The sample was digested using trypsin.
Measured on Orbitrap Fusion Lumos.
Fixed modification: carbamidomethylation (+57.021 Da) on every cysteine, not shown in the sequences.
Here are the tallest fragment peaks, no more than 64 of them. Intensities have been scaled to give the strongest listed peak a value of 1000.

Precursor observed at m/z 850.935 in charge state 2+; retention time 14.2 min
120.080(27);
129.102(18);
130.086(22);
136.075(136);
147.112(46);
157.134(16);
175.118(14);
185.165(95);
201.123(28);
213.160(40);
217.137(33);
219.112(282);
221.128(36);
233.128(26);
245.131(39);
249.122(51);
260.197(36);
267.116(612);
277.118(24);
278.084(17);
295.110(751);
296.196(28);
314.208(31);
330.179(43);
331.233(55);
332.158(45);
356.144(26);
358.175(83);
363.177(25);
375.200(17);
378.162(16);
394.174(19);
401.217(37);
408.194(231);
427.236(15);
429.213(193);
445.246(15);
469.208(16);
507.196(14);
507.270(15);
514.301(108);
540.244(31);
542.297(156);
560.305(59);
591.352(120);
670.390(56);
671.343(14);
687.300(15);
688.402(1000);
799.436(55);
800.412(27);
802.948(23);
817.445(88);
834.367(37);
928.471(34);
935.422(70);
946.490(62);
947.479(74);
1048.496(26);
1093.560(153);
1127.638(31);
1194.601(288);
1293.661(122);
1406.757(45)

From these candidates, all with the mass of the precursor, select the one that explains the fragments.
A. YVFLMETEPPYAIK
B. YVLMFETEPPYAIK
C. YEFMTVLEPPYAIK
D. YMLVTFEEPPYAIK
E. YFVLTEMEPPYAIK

D fits best. b and y ions matched: 6 for A, 8 for B, 6 for C, 14 for D and 6 for E.

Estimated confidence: 0.99
Matched peaks:
| m/z | ion |
|---|---|
| 688.402 | y6 |
| 295.110 | b2 |
| 267.116 | a2 |
| 1194.601 | y10 |
| 408.194 | b3 |
| 429.213 | int(PPYA) |
| 542.297 | int(PPYAI) |
| 1093.560 | y9 |
| 136.075 | imm Y |
| 1293.661 | y11 |
| 591.352 | y5 |
| 185.165 | int(LV-CO) |
| 817.445 | y7 |
| 358.175 | int(PPY) |
| 946.490 | y8 |
| 799.436 | y7-H2O |
| 331.233 | y3 |
| 249.122 | int(TF) |
| 147.112 | y1 |
| 1406.757 | y12 |
| 332.158 | int(PYA) |
| 213.160 | int(LV) |
| 245.131 | int(ML) |
| 260.197 | y2 |
| 221.128 | int(TF-CO) |
| 928.471 | y8-H2O |
| 217.137 | int(ML-CO) |
| 314.208 | y3-NH3 |
| 201.123 | int(VT) |
| 120.080 | imm F |
| 800.412 | y7-NH3 |
| 356.144 | int(EEP) |
| 277.118 | int(FE) |
| 130.086 | y1-NH3 |
| 129.102 | y1-H2O |
| 445.246 | int(MLVT) |
| 507.270 | b4 |